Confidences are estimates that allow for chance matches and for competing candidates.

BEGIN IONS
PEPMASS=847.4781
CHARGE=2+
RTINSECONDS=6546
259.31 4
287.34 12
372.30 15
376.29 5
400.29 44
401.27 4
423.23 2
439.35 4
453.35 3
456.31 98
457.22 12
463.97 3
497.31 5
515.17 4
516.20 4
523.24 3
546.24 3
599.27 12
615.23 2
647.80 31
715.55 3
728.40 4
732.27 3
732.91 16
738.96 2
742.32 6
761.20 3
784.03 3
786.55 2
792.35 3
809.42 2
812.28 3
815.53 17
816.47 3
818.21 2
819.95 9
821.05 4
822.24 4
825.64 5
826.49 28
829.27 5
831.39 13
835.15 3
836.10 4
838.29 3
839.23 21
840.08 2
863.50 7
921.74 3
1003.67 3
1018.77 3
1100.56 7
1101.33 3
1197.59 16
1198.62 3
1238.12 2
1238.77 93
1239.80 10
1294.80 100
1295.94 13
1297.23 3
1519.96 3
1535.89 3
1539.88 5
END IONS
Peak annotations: 456.31 [y4]; 831.39 [y7]; 1003.67 [y9]; 1100.56 [y10]; 1197.59 [y11]; 599.27 [y11++]; 1294.80 [y12]; 647.80 [y12++]; 287.34 [b1]; 400.29 [b2]; 497.31 [b3]; 792.35 [b6]; 863.50 [b7]; 1238.77 [b10]; 1519.96 [b13]; 439.35 [y4-NH3]; 259.31 [a1]; 372.30 [a2]; 839.23 [precursor-NH3++]; 401.27 [b2 13C]; 457.22 [y4 13C]; 1198.62 [y11 13C]; 1239.80 [b10 13C]; 1295.94 [y12 13C]
Peptide matches:
1. [TMT6plex]-GLPPPTAPYDPLAR: firm, 99%
PTMs: a TMT 6/10/11-plex tag on the N-terminus; Molecular formula: C76[13C]4H125N18[15N]O21; Calculated mass: 1692.9402 Da; Precursor mass error: +0.9 ppm; Matched intensity: 74%; Protein match: U3 small nucleolar RNA-associated protein 7 (PAPYR_2319, A0ABQ8USG7); Species: Paratrimastix pyriformis; Precursor neutral mass: 1692.942 Da

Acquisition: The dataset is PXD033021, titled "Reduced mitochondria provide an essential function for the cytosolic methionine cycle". Sample organism: Paratrimastix pyriformis. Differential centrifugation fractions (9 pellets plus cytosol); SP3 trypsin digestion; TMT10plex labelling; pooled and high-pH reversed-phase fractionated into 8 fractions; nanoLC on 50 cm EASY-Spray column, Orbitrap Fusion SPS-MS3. Sample details: material: cells; tmt channels: differential centrifugation subcellular fractions (LOPIT). The sample was digested using trypsin. The peptide ions were fragmented by CID; the mass spectrometer was Orbitrap Fusion. Fragment masses are of low resolution, good to about 0.5 m/z.